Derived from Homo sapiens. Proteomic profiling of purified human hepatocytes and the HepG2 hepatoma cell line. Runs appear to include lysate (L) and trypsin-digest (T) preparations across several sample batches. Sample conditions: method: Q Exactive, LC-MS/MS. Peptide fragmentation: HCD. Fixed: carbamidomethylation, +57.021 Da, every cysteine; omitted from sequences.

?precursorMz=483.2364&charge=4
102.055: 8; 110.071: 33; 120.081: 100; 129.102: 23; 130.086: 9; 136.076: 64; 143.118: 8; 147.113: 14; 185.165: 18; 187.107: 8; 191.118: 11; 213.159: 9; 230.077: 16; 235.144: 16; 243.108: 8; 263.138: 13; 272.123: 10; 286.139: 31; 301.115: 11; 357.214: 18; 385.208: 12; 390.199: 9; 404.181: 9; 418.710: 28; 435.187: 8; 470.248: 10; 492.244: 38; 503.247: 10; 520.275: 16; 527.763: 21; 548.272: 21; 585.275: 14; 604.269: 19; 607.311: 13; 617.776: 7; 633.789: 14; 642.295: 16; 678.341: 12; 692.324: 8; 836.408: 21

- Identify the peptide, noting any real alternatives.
  LGDVYVNDAFGTAHRAHS (confidence 0.99)

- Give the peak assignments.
  243.11  y(2)
470.25  y(4)
607.31  y(5)
678.34  y(6)
390.20  y(7)^2
836.41  y(8)
418.71  y(8)^2
492.24  y(9)^2
527.76  y(10)^2
585.28  y(11)^2
642.30  y(12)^2
286.14  b(3)
385.21  b(4)
548.27  b(5)
633.79  y(12)-NH3^2
143.12  a(2)
357.21  a(4)
520.28  a(5)
230.08  internal ND
235.14  internal VY-CO
263.14  internal VY
272.12  internal GDV
301.12  internal NDA
435.19  internal GDVY
110.07  immonium H
120.08  immonium F
136.08  immonium Y